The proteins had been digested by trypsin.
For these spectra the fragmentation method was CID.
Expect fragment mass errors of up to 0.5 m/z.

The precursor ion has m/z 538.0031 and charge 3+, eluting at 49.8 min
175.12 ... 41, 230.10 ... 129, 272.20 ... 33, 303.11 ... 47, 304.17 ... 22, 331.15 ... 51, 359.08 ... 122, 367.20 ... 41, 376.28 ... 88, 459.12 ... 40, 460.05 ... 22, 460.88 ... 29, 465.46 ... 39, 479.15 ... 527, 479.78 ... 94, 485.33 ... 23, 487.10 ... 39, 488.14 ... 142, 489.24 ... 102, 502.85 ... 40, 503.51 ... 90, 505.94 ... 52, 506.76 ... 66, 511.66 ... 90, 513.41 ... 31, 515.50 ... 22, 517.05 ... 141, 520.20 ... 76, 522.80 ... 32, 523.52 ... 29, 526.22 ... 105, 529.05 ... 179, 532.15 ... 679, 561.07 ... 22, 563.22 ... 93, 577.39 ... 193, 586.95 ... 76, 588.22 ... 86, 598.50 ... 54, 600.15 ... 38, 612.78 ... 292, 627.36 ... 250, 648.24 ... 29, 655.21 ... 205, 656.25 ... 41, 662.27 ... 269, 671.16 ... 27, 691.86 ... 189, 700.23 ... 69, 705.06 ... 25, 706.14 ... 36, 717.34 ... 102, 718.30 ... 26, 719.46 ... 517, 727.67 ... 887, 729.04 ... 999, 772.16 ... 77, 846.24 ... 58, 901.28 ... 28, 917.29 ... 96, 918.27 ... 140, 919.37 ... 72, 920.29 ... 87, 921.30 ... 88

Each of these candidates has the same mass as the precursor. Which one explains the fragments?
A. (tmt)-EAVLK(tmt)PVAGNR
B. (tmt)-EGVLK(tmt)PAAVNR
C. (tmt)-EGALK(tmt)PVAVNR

C

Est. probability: 0.99
Annotated peaks:
- 175.12: y1
- 230.10: y4 2+
- 331.15: a1
- 359.08: b1
- 376.28: y8 3+
- 479.15: b5 2+
- 506.76: y7 2+
- 532.15: precursor-H2O 3+
- 563.22: y8 2+
- 577.39: b7 2+
- 612.78: b8 2+
- 627.36: y10 2+
- 655.21: y6
- 656.25: y6 iso1
- 662.27: b9 2+
- 719.46: b10 2+